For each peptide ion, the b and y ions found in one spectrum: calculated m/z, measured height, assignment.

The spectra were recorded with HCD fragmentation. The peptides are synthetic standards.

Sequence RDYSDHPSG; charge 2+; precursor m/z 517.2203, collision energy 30
163.071 2 y2
260.124 100 y3
272.135 3 b2
387.662 25 b6^2
397.183 3 y4
436.188 5 b7^2
479.704 16 b8^2
637.258 58 b5
774.317 97 b6

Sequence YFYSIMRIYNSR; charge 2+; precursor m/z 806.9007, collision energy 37
175.119 66 y1
262.151 11 y2
311.139 100 b2
376.194 9 y3
470.245 6 y7^2
474.202 13 b3
526.787 6 y8^2
539.257 23 y4
561.234 11 b4
570.303 6 y9^2
651.835 9 y10^2
652.341 43 y5
725.369 13 y11^2
961.460 11 b7
1074.544 6 b8
1351.650 4 b10

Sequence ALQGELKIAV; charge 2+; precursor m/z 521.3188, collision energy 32
118.086 66 y1
185.128 88 b2
189.123 67 y2
302.207 10 y3
313.187 23 b3
370.208 4 b4
370.719 8 b7^2
429.258 16 y8^2
430.302 47 y4
462.779 8 b9^2
485.800 5 y9^2
499.251 16 b5
543.386 37 y5
672.429 10 y6
729.451 100 y7
740.430 34 b7
853.514 34 b8
857.509 27 y8
924.551 21 b9

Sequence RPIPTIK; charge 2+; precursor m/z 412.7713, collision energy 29
147.113 72 y1
232.653 7 b4^2
254.161 10 b2
260.197 14 y2
283.176 3 b5^2
334.721 2 y6^2
361.245 4 y3
367.245 34 b3
458.297 18 y4
464.298 1 b4
565.346 100 b5
668.434 8 y6
678.430 42 b6

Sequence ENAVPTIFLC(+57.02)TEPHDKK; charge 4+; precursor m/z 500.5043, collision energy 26
147.113 4 y1
244.093 1 b2
275.208 15 y2
312.677 6 y5^2
315.130 13 b3
338.827 2 y8^3
376.522 8 y9^3
377.198 1 y6^2
390.235 4 y3
414.198 30 b4
425.545 21 y10^3
427.722 4 y7^2
507.737 66 y8^2
511.251 1 b5
527.294 2 y4
529.273 21 y13^3
564.279 61 y9^2
612.299 14 b6
624.346 22 y5
637.814 100 y10^2
694.356 19 y11^2
725.383 11 b7
744.879 6 y12^2
753.389 4 y6
793.406 3 y13^2
854.437 12 y7
872.451 3 b8
1014.467 11 y8
1127.551 1 y9

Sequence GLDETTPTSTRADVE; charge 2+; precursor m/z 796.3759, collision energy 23
148.060 2 y1
171.113 3 b2
247.129 5 y2
286.140 8 b3
415.182 8 b4
488.241 7 y9^2
516.230 11 b5
538.765 2 y10^2
589.294 10 y5
617.278 24 b6
653.810 2 y12^2
673.315 5 b13^2
690.342 4 y6
711.323 4 y13^2
714.330 4 b7
722.849 13 b14^2
777.374 6 y7
815.378 1 b8
878.421 2 y8
975.474 100 y9
1076.522 23 y10
1159.559 2 b11
1177.570 11 y11
1230.596 1 b12
1306.612 2 y12
1345.623 3 b13
1421.639 2 y13

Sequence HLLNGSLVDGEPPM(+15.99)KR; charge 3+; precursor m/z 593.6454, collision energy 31
175.119 12 y1
251.150 35 b2
322.681 73 y5^2
364.234 6 b3
368.211 3 b7^2
415.713 6 y7^2
417.745 5 b8^2
473.227 11 y8^2
475.259 3 b9^2
522.761 7 y9^2
535.299 13 b5
547.302 19 y4
622.331 36 b6
644.355 100 y5
708.351 4 y13^2
735.415 62 b7
764.893 28 y14^2
773.397 11 y6
821.435 12 y15^2
830.419 28 y7
834.483 14 b8
945.446 45 y8
949.510 15 b9
1006.532 14 b10
1044.514 6 y9
1135.574 18 b11

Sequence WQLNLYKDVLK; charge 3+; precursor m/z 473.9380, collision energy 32
147.113 100 y1
260.197 42 y2
301.697 4 y5^2
315.145 19 b2
359.265 38 y3
383.229 8 y6^2
428.229 6 b3
439.771 17 y7^2
474.292 73 y4
496.792 27 y8^2
542.272 6 b4
553.334 44 y9^2
602.387 65 y5
617.364 23 y10^2
637.351 4 b10^2
655.356 4 b5
765.451 79 y6
878.535 29 y7
992.578 33 y8
1061.542 2 b8
1105.662 4 y9

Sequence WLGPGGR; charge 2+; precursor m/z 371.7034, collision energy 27
175.119 3 y1
193.611 2 y4^2
289.162 2 y3
300.171 7 b2
357.192 2 b3
386.215 20 y4
443.236 100 y5
556.320 35 y6

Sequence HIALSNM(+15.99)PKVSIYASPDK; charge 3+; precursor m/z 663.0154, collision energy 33
147.113 31 y1
251.150 99 b2
262.140 15 y2
322.187 11 b3
359.193 100 y3
392.195 7 b7^2
435.271 11 b4
446.225 35 y4
517.262 14 y5
522.303 10 b5
554.306 10 y10^2
597.819 6 b11^2
602.832 8 y11^2
636.346 25 b6
654.361 9 b12^2
676.350 3 y12^2
680.325 22 y6
733.371 8 y13^2
735.892 7 b13^2
776.887 16 y14^2
783.382 20 b7
833.429 13 y15^2
868.948 61 y16^2
880.441 41 y8
925.490 24 y17^2
979.509 25 y9
1107.604 8 y10
1204.657 33 y11

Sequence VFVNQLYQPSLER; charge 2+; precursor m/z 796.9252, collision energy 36
175.119 32 y1
247.144 95 b2
304.162 7 y2
346.213 9 b3
417.246 5 y3
460.255 6 b4
504.278 6 y4
588.314 5 b5
601.330 100 y5
701.398 1 b6
729.389 31 y6
892.452 84 y7
1005.536 44 y8
1133.595 17 y9
1247.638 33 y10
1346.706 12 y11

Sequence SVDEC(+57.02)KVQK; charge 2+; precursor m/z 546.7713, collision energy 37
147.113 89 y1
187.108 70 b2
275.171 14 y2
302.135 23 b3
331.686 7 y5^2
374.240 28 y3
453.721 22 y7^2
502.335 14 y4
503.255 7 y8^2
662.365 34 y5
791.408 27 y6
906.435 100 y7

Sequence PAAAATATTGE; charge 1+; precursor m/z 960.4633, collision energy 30
169.097 15 b2
240.134 70 b3
306.130 9 y3
311.171 100 b4
382.208 93 b5
407.177 12 y4
483.256 59 b6
554.293 52 b7
579.262 18 y6
650.299 8 y7
655.341 29 b8
756.389 8 b9